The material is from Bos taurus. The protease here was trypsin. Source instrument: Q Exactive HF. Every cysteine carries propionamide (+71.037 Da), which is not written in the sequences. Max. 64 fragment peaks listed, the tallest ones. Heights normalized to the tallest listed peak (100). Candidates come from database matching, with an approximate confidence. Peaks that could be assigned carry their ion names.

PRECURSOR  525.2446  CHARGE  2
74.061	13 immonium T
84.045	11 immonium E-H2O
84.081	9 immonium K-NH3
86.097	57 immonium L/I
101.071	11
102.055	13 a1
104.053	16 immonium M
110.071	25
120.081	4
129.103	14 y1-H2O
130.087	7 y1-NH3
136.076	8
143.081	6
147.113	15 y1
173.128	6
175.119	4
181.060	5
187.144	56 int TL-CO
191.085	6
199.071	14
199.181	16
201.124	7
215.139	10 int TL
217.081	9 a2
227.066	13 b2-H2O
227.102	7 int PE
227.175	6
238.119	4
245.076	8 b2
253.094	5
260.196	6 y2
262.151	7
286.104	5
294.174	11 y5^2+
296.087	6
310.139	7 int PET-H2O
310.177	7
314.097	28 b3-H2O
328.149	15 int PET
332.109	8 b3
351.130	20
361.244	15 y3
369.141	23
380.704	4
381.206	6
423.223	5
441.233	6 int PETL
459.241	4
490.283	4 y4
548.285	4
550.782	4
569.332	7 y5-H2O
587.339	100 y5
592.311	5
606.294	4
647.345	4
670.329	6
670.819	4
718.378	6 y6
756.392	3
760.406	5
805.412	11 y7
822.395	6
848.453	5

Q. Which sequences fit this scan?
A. EDSMPETLK (99%)

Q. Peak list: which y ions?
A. y1, y2, y3, y4, y5, y6 and y7.

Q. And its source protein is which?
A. FERM, ARHGEF and pleckstrin domain-containing protein 1 (FARP1, A0ABI0P3S2), residues 574 to 582.

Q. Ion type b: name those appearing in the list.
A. b2 and b3.